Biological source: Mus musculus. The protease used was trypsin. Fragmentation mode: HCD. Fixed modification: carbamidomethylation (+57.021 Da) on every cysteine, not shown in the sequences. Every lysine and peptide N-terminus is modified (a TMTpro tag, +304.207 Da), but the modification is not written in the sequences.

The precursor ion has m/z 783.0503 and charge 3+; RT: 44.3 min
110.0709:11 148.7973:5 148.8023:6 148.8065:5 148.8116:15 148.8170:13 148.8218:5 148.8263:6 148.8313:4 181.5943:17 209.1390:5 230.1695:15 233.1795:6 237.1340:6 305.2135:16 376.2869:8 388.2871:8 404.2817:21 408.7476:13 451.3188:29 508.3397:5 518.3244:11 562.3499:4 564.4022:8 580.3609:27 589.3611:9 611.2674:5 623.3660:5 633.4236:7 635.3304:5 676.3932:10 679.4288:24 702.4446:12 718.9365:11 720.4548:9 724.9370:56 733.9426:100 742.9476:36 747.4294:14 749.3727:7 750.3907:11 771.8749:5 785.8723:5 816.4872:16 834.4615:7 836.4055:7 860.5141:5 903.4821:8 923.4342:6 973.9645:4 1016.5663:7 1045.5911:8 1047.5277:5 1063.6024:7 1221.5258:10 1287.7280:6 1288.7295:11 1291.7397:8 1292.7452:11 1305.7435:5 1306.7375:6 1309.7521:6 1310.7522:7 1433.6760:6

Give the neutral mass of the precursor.
2346.129 Da, from (m/z − 1.00728) × 3.

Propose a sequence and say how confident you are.
SENNSSNS(+79.97)DIVHVEK
Reliability: 85%
Next best: SENNSS(+79.97)NSDIVHVEK [10%]
Same sequence; the site is what is uncertain.

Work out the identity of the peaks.
| m/z | ion |
|---|---|
| 451.3188 | y1 |
| 580.3609 | y2 |
| 679.4288 | y3 |
| 305.2135 | tag ion |
| 816.4872 | y4 |
| 408.7476 | y4^2+ |
| 110.0709 | imm. H |
| 750.3907 | precursor-H3PO4^3+ |
| 1221.5258 | b9-H3PO4 |
| 836.4055 | b5 |
| 749.3727 | b4 |
| 1433.6760 | b11-H3PO4 |
| 923.4342 | b6 |
| 785.8723 | b12-H3PO4^2+ |
| 635.3304 | b3 |
| 562.3499 | y2-H2O |